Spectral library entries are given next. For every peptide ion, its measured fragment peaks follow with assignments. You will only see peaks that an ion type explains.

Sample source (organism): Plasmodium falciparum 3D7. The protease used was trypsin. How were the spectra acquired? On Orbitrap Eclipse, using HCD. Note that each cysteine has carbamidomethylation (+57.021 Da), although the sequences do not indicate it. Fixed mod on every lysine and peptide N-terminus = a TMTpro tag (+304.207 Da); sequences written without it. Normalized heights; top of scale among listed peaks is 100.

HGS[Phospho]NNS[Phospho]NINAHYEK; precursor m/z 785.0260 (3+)
110.0714(61) imm. H
209.1034(10) internal AH
273.1347(11) internal HY-CO
301.1296(13) internal HY
305.2148(22) intact tag
398.7054(12) b5-H3PO4++
414.2791(15) a1
440.7466(30) y4++
442.2743(38) b1
451.3210(45) y1
499.2956(12) b2
539.2257(10) b7-H3PO4++
562.3527(12) y2-H2O
568.3169(11) b3-H3PO4
580.3636(68) y2
682.3609(10) b4-H3PO4
743.4271(100) y3
796.4034(14) b5-H3PO4
880.4863(33) y4
951.5228(15) y5
1065.5649(16) y6
ID confidence: 99%

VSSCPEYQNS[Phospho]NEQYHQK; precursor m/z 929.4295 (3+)
110.0714(51) imm. H
136.0757(38) imm. Y
199.1077(13) internal PE-CO
227.1027(32) internal PE
266.1250(15) internal HQ
301.1295(19) internal YH
305.2148(56) intact tag
358.7229(26) y3++
376.2887(35) a1
390.1664(12) internal PEY
404.2836(77) b1
451.3210(86) y1
491.3157(35) b2
562.3533(29) y2-NH3
578.3476(34) b3
579.3797(72) y2
710.3838(44) a4
716.4387(61) y3
720.3683(15) b4-H2O
738.3788(100) b4
879.5023(17) y4
964.4747(56) b6
1127.5380(20) b7
1255.5946(20) b8
ID confidence: 98%

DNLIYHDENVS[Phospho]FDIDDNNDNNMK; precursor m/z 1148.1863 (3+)
110.0713(46) imm. H
136.0756(29) imm. Y
230.0768(9) internal DN
253.0929(19) internal HD
301.1291(11) internal YH
305.2142(54) intact tag
382.1353(9) internal HDE
416.1564(15) internal YHD
420.2415(37) b1
451.3201(100) y1
534.2845(35) b2
582.3613(16) y2
588.3041(23) b7++
619.3740(28) a3
647.3684(73) b3
652.8274(8) b8++
696.4051(14) y3
709.8458(9) b9++
710.3471(14) b9++ 13C
732.4574(10) a4
760.4531(76) b4
810.4470(15) y4
923.5147(37) b5
ID confidence: 99%

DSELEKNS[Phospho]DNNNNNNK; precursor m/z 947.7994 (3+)
305.2147(100) intact tag
420.2422(75) b1
451.3207(66) y1
507.2731(17) b2
548.3388(17) y2-NH3
565.3638(54) y2
608.3214(20) a3
636.3174(66) b3
679.4068(30) y3
712.8983(22) b7++
749.4014(39) b4
776.4224(15) y4-NH3
793.4507(25) y4
878.4438(47) b5
890.4680(12) y5-NH3
907.4904(19) y5
915.1426(12) p-H3PO4+++
915.4753(25) p-H3PO4+++ 13C
1118.5533(13) y7-NH3
1119.5519(16) y7-NH3 13C
1135.5781(11) y7
1139.0273(13) b14++
1319.6240(15) y9-H3PO4
1433.6726(14) y10-H3PO4
ID confidence: 99%